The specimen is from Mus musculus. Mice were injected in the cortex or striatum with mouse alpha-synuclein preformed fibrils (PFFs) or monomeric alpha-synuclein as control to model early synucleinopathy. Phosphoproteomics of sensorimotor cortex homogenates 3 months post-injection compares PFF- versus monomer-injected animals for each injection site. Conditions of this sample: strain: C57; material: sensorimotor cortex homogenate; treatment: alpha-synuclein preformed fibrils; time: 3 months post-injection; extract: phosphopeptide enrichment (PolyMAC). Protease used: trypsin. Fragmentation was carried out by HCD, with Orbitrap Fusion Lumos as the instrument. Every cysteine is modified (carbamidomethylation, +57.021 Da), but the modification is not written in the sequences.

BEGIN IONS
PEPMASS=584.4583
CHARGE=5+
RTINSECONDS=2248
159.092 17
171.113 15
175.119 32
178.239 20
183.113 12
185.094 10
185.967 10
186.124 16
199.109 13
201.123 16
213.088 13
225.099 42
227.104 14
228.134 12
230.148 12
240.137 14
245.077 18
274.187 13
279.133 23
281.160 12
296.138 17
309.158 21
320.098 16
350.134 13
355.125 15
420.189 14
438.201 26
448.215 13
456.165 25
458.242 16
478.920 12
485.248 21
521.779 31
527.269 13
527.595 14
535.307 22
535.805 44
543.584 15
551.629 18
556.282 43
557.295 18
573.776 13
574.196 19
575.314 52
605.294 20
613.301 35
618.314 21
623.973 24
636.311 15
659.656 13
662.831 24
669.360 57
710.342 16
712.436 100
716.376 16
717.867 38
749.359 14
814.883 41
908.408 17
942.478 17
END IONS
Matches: {"SHACENDQYGKPGGCSDICLLANSHK": "90%"}
Theoretical neutral mass: 2917.2542 Da
Error: +0.3 ppm
Intensity explained: 27%
Protein: Prolow-density lipoprotein receptor-related protein 1 (Lrp1, Q91ZX7)
Location: 476-501
Species: Mus musculus
Observed mass: 2917.255 Da
Assignments:
225.10	b2
296.14	b3
350.13	b6^2
456.17	b4
458.24	internal CLLA
485.25	y4
543.58	y15^3
556.28	y5
574.20	internal PGGCSD
605.29	y17^3
659.66	y18^3
669.36	y6
814.88	y15^2
942.48	y8